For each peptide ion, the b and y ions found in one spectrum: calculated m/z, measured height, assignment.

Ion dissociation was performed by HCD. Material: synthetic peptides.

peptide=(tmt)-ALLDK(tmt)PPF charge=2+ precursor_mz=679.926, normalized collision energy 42
166.086[1.0] y1+
263.139[62.0] y2+
301.207[81.0] b1+
360.192[82.0] y3+
414.291[62.0] b2+
473.284[10.0] y6++
500.334[24.0] b5++
527.375[29.0] b3+
548.860[9.0] b6++
642.402[100.0] b4+
717.450[26.0] y4+
832.477[5.0] y5+
945.561[3.0] y6+
999.660[2.0] b5+
1058.645[3.0] y7+

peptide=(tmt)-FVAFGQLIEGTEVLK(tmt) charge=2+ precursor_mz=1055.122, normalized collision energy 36
376.276[86.7] y1+
377.239[93.3] b1+
476.307[93.3] b2+
489.360[55.6] y2+
547.344[100.0] b3+
588.428[35.5] y3+
694.413[48.9] b4+
717.471[17.8] y4+
751.434[28.9] b5+
818.518[13.3] y5+
875.540[57.8] y6+
879.493[68.9] b6+
992.577[57.8] b7+
1004.583[51.1] y7+
1105.661[33.3] b8+
1117.667[33.3] y8+
1230.751[20.0] y9+
1234.703[24.4] b9+
1291.725[6.7] b10+
1358.809[6.7] y10+
1392.772[4.4] b11+
1415.831[26.7] y11+
1521.815[8.9] b12+
1562.899[15.6] y12+
1620.883[6.7] b13+
1633.936[15.6] y13+
1733.005[6.7] y14+
1733.968[11.1] b14+

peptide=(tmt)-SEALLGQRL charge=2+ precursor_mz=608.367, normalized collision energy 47
132.102[4.0] y1+
288.203[10.0] y2+
317.202[22.0] b1+
416.262[2.0] y3+
446.245[59.0] b2+
473.283[13.0] y4+
517.282[100.0] b3+
542.819[2.0] b8++
586.367[8.0] y5+
630.366[63.0] b4+
699.451[3.0] y6+
743.450[12.0] b5+
770.488[7.0] y7+
800.472[7.0] b6+
899.531[2.0] y8+

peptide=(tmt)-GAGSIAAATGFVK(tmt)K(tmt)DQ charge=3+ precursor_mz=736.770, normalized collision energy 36
120.081[12.9] imm(F)
287.192[25.8] b1+
358.229[38.7] b2+
415.250[25.8] b3+
488.813[19.4] y4++
502.282[74.2] b4+
538.347[32.2] y5++
611.882[22.6] y6++
615.366[83.9] b5+
619.361[41.9] y3+
640.392[54.8] y7++
686.403[100.0] b6+
690.916[54.8] y8++
726.435[38.7] y9++
757.441[74.2] b7+
761.953[38.7] y10++
795.474[38.7] b13++
797.472[48.4] y11++
828.478[48.4] b8+
854.014[12.9] y12++
897.530[19.4] y13++
926.041[29.0] y14++
929.525[22.6] b9+
961.559[25.8] y15++
976.619[41.9] y4+
986.547[19.4] b10+
1075.688[22.6] y5+
1133.615[12.9] b11+
1222.756[12.9] y6+
1232.684[9.7] b12+
1279.777[29.0] y7+
1380.825[25.8] y8+
1451.862[16.1] y9+
1593.937[12.9] y11+

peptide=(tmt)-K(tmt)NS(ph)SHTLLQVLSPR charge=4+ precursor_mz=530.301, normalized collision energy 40
175.119[33.0] y1+
272.172[30.0] y2+
294.218[3.0] b1++
350.211[5.0] y6++
359.204[53.0] y3+
364.858[31.0] b5+++
398.541[43.0] b6+++
434.738[7.0] b3++
436.236[8.0] b7+++
472.288[100.0] y4+
473.930[3.0] b8+++
478.254[4.0] b4++
516.616[4.0] b9+++
546.784[27.0] b5++
571.356[89.0] y5+
597.308[4.0] b6++
653.850[9.0] b7++
699.415[73.0] y6+
710.392[15.0] b8++
774.421[6.0] b9++
812.499[36.0] y7+
925.583[7.0] y8+
1026.631[4.0] y9+

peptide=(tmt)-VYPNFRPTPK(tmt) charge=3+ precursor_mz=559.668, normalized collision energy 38
237.168[8.0] y2++
287.692[1.0] y3++
329.239[53.0] b1+
336.218[3.0] y4++
376.276[20.0] y1+
414.269[2.0] y5++
473.328[100.0] y2+
487.803[5.0] y6++
492.302[75.0] b2+
503.787[46.0] b6++
552.314[2.0] b7++
574.376[12.0] y3+
589.355[3.0] b3+
593.351[32.0] y8++
602.837[3.0] b8++
651.364[1.0] b9++
671.429[69.0] y4+
674.882[45.0] y9++
703.398[36.0] b4+
850.466[10.0] b5+
1185.694[4.0] y8+
1348.757[2.0] y9+

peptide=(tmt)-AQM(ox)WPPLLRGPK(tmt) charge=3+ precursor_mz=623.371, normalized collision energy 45
237.168[3.0] y2++
301.207[77.0] b1+
343.729[4.0] y4++
376.276[61.0] y1+
400.271[6.0] y5++
429.266[100.0] b2+
456.813[2.0] y6++
473.328[36.0] y2+
505.340[20.0] y7++
530.350[74.0] y3+
553.866[43.0] y8++
576.301[23.0] b3+
646.906[7.0] y9++
686.451[6.0] y4+
698.392[43.0] b10++
762.381[7.0] b4+
799.535[4.0] y5+
912.619[4.0] y6+
1009.672[26.0] y7+
1106.725[51.0] y8+
1292.804[5.0] y9+
1492.830[13.0] b11+

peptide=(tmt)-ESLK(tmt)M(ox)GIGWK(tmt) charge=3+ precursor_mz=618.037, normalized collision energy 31
359.213[24.0] b1+
376.276[25.0] y1+
446.245[8.0] b2+
458.797[25.0] b4++
532.315[16.0] b5++
559.329[9.0] b3+
560.825[15.0] b6++
562.355[14.0] y2+
617.367[100.0] b7++
619.377[58.0] y3+
645.878[12.0] b8++
647.391[8.0] y7++
703.933[5.0] y8++
732.461[9.0] y4+
738.918[12.0] b9++
747.449[22.0] y9++
789.482[19.0] y5+
916.587[3.0] b4+
936.517[5.0] y6+

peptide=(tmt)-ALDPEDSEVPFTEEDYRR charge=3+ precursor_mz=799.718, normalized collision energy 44
175.119[26.0] y1+
247.645[6.0] y3++
301.207[21.0] b1+
414.291[15.0] b2+
494.283[4.0] y3+
529.318[100.0] b3+
606.786[3.0] y9++
626.371[8.0] b4+
755.414[7.0] b5+
870.441[16.0] b6+
957.473[5.0] b7+
1086.515[4.0] b8+
1212.564[1.0] y9+

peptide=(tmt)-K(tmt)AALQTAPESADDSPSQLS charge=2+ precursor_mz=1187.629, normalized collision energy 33
106.050[3.0] y1+
219.134[2.0] y2+
347.193[5.0] y3+
434.225[3.0] y4+
531.277[48.0] y5+
587.428[24.0] b1+
618.309[10.0] y6+
658.465[14.0] b2+
684.916[16.0] b9++
728.432[13.0] b10++
729.502[19.0] b3+
763.951[9.0] b11++
821.464[29.0] b12++
842.586[27.0] b4+
878.978[61.0] b13++
922.494[55.0] b14++
970.645[37.0] b5+
971.020[3.0] b15++
1071.693[41.0] b6+
1078.565[25.0] b17++
1135.107[15.0] b18++
1142.730[100.0] b7+
1232.528[15.0] y12+
1368.825[14.0] b9+
1455.857[6.0] b10+
1526.894[4.0] b11+
1641.921[5.0] b12+
1756.948[6.0] b13+
1843.980[7.0] b14+

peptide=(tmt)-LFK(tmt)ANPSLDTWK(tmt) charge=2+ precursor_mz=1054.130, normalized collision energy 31
343.254[18.0] b1+
376.276[45.0] y1+
490.323[12.0] b2+
562.355[23.0] y2+
608.876[2.0] b7++
663.403[100.0] y3+
665.418[2.0] b8++
722.932[16.0] b9++
773.456[8.0] b10++
778.430[20.0] y4+
809.472[8.0] y10++
847.581[33.0] b3+
866.495[6.0] b11++
883.006[36.0] y11++
891.514[7.0] y5+
918.618[27.0] b4+
978.546[5.0] y6+
1032.661[78.0] b5+
1075.599[70.0] y7+
1129.713[3.0] b6+
1189.641[26.0] y8+
1216.745[8.0] b7+
1260.679[25.0] y9+
1329.829[11.0] b8+
1444.856[66.0] b9+
1545.904[7.0] b10+
1617.937[8.0] y10+
1731.983[8.0] b11+
1765.005[6.0] y11+